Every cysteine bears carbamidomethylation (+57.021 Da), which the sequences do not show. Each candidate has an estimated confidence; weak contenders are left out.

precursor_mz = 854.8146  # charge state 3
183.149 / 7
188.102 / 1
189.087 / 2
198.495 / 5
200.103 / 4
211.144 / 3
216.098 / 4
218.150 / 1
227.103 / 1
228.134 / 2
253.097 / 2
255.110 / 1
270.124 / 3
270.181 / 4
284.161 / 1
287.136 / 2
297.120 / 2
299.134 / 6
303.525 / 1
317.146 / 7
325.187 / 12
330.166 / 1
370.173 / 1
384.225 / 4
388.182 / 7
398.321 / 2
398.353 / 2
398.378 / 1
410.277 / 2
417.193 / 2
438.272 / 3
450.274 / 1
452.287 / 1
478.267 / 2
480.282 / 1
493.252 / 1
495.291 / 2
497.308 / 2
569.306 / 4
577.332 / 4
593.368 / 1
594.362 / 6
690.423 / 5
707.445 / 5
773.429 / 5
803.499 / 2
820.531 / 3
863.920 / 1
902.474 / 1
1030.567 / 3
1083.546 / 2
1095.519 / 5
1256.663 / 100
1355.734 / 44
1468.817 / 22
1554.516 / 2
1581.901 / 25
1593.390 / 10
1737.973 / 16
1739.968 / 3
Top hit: TSQAPINLGVLIVPEKEAWVIER 99%
Calculated monoisotopic mass: 2561.4217 Da
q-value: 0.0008
Precursor neutral mass: 2561.422 Da
Cleavage: one end was not made by the enzyme
Ions assigned:
int(PI-CO)	183.149
int(SQ-CO)	188.102
b2	189.087
int(QA)	200.103
int(PI)	211.144
int(SQ)	216.098
int(PE)	227.103
int(IN)	228.134
int(LGV)	270.181
y2-NH3	287.136
b3-H2O	299.134
b3	317.146
int(PIN)	325.187
b4-H2O	370.173
int(NLGV)	384.225
b4	388.182
int(PINL)	438.272
int(PINLG)	495.291
int(PINLGV)	594.362
y6	773.429
y7	902.474
y8	1030.567
y10	1256.663
y11	1355.734
y12	1468.817
y13	1581.901

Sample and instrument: The sample was taken from Schistosoma mansoni. Sample conditions: material: esophageal fragment; time: adult, 45 days after mouse infection. The peptides result from digestion with trypsin.